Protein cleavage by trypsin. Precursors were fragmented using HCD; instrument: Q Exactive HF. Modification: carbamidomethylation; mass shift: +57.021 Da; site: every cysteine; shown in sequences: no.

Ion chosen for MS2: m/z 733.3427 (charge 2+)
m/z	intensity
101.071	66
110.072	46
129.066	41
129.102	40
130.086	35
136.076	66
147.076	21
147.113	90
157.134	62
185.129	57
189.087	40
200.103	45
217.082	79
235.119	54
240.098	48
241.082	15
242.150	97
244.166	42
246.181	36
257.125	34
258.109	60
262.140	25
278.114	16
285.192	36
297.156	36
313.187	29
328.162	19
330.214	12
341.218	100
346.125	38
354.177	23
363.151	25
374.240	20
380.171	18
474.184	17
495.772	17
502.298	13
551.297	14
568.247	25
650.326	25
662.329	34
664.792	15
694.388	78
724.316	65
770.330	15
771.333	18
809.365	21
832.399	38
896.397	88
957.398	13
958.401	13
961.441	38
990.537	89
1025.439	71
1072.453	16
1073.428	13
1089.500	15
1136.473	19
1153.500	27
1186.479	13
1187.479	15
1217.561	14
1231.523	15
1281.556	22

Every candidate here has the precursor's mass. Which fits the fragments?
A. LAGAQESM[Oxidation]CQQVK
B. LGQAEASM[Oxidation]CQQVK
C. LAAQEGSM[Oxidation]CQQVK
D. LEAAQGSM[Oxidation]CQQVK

A, which is LAGAQESM[Oxidation]CQQVK. b and y ions with a match: 13 for A, 7 for B, 9 for C and 7 for D.

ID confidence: very strong, 99%
Marked peaks: 101.071 (immonium Q), 129.102 (y1-H2O), 130.086 (y1-NH3), 147.113 (y1), 157.134 (a2), 185.129 (b2), 200.103 (int AGA), 242.150 (b3), 246.181 (y2), 257.125 (int GAQ), 285.192 (a4), 313.187 (b4), 328.162 (int AGAQ), 374.240 (y3), 502.298 (y4), 568.247 (y9-H2O++), 662.329 (y5), 809.365 (y6), 832.399 (y7-CH4SO), 896.397 (y7), 961.441 (y8-CH4SO), 1025.439 (y8), 1089.500 (y9-CH4SO), 1136.473 (y9-NH3), 1153.500 (y9), 1217.561 (y11-CH4SO), 1281.556 (y11)
Looks chimeric with: SEEQPAQPQQPPK, 2+, precursor 732.36. Ions: 217.082 (b2), 244.166 (y2), 341.218 (y3), 346.125 (b3), 474.184 (b4), 694.388 (y6), 770.330 (b7), 990.537 (y9)